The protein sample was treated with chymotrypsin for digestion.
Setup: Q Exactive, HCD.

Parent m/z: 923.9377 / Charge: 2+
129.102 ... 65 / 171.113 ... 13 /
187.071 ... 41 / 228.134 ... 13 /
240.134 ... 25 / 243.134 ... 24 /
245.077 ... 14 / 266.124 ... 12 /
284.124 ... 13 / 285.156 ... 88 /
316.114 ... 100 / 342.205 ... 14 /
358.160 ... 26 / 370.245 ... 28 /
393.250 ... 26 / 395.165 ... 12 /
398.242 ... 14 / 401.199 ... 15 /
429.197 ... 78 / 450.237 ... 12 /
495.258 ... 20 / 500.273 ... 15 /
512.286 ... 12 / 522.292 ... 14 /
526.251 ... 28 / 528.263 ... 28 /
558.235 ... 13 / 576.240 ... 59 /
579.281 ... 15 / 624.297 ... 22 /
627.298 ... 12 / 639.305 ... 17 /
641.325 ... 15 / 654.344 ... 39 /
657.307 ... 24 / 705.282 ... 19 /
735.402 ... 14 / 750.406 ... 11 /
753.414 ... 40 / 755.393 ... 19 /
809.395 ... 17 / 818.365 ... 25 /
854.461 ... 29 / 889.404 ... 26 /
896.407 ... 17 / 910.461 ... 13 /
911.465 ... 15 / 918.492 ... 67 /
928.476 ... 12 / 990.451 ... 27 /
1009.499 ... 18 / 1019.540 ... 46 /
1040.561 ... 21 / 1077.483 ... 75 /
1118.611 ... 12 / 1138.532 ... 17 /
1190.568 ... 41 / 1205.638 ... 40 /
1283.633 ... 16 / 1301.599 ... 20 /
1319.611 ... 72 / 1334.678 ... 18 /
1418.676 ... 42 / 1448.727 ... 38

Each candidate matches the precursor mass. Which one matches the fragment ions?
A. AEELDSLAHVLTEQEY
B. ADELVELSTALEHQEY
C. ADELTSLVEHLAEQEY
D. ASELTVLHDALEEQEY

Choice B, ADELVELSTALEHQEY. The matched b and y ions number 1 for A, 14 for B, 5 for C and 1 for D.

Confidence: 99%
Fragment ions: 576.240: y4; 705.282: y5; 818.365: y6; 889.404: y7; 990.451: y8; 1077.483: y9; 1190.568: y10; 1319.611: y11; 1418.676: y12; 187.071: b2; 316.114: b3; 429.197: b4; 528.263: b5; 657.307: b6; 558.235: y4-H2O; 1301.599: y11-H2O; 401.199: a4; 500.273: a5; 358.160: DEL internal; 395.165: EHQ internal
Probably mixed in: IGNLNESVTPADLEKVF, charge 2, m/z 923.48; its peaks: 171.113: b2; 285.156: b3; 393.250: y3; 398.242: b4; 512.286: b5; 522.292: y4; 641.325: b6; 750.406: y6; 918.492: y8; 928.476: b9; 1019.540: y9; 1118.611: y10; 1205.638: y11; 1334.678: y12; 1448.727: y13